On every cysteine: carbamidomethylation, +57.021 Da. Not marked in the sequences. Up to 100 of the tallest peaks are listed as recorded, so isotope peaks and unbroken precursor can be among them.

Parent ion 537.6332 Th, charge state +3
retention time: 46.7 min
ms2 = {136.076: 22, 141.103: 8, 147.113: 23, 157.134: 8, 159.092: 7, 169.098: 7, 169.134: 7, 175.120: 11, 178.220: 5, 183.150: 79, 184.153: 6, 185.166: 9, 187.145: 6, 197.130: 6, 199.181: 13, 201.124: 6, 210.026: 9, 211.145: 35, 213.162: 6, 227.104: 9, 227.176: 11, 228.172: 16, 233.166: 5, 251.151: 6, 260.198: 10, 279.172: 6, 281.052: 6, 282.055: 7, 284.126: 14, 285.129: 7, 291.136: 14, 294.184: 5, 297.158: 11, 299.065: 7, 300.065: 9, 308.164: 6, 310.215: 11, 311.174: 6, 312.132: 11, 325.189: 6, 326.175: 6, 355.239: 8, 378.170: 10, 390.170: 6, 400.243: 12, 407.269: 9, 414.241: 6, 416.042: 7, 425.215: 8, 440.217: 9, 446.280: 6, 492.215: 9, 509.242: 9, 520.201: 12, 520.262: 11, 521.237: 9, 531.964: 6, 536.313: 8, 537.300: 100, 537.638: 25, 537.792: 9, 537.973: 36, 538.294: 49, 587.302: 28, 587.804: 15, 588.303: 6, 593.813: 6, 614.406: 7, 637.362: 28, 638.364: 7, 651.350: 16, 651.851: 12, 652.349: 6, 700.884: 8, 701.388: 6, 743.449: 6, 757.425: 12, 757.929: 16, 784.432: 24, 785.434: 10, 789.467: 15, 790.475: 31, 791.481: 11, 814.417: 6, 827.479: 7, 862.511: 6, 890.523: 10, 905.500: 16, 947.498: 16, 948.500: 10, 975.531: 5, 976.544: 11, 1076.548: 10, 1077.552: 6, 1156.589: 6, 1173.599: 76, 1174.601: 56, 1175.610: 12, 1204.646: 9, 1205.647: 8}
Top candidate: PIVKPEYFTEFLK
Probability: 99%
Elemental formula: C80H119N15O20 | Intensity explained: 54% | Bonds covered: 11 of 12 | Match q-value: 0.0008 | Source protein: Nibrin (NBN, O60934) | Location: 170-182 | Taxon: Homo sapiens
Matched peaks:
immonium Y	136.076
y1+	147.113
a2+	183.150
a2+ M+1	184.153
int(IV-CO)	185.166
b2+	211.145
int(IV)	213.162
int(PE)	227.104
int(VK)	228.172
y2+	260.198
b3+	310.215
int(FTE)	378.170
int(PEY)	390.170
y3+	407.269
b7++	414.241
precursor-NH3+++	531.964
precursor+++	537.638
precursor+++ M+1	537.973
y9++	587.302
y9++ M+1	587.804
y9++ M+2	588.303
b10-H2O++	593.813
y5+	637.362
y5+ M+1	638.364
y10++	651.350
y10++ M+1	651.851
y10++ M+2	652.349
y11++	700.884
y11++ M+1	701.388
y12++	757.425
y12++ M+1	757.929
y6+	784.432
y6+ M+1	785.434
b7+	827.479
y7+	947.498
y7+ M+1	948.500
y8+	1076.548
y8+ M+1	1077.552
y9+	1173.599
y9+ M+1	1174.601
y9+ M+2	1175.610
b10+	1204.646
b10+ M+1	1205.647

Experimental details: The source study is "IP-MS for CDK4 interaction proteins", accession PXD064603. Species of origin: Homo sapiens. The sample: strain: HEK-293T; material: cells; genotype: Flag empty vector; treatment: anti-Flag immunoprecipitation; time: 48 h after transfection; extract: Flag M2-agarose pull-down, SDS-PAGE. Proteolysis was carried out with trypsin. Acquired on Orbitrap Fusion Lumos with HCD.